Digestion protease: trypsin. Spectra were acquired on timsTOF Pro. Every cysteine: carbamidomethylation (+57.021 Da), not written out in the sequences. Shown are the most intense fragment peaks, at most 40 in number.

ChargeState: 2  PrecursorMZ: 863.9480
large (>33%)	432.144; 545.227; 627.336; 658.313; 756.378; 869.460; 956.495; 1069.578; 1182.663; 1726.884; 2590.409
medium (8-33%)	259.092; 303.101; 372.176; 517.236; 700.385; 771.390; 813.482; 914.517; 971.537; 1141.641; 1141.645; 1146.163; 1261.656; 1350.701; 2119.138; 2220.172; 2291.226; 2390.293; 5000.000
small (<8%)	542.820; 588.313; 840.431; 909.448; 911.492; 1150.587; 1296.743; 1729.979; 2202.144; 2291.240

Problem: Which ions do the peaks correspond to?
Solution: 627.336: y5+, 756.378: y6+, 869.460: y7+, 956.495: y8+, 1069.578: y9+, 1182.663: y10+, 303.101: b2+, 432.144: b3+, 545.227: b4+, 658.313: b5+, 771.390: b6+, 517.236: a4+, 1726.884: precursor+, 259.092: EE internal, 372.176: EEI internal

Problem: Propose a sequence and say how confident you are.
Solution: [Acetyl]-MEEIILSLEPAFHR
Assignment confidence: 99%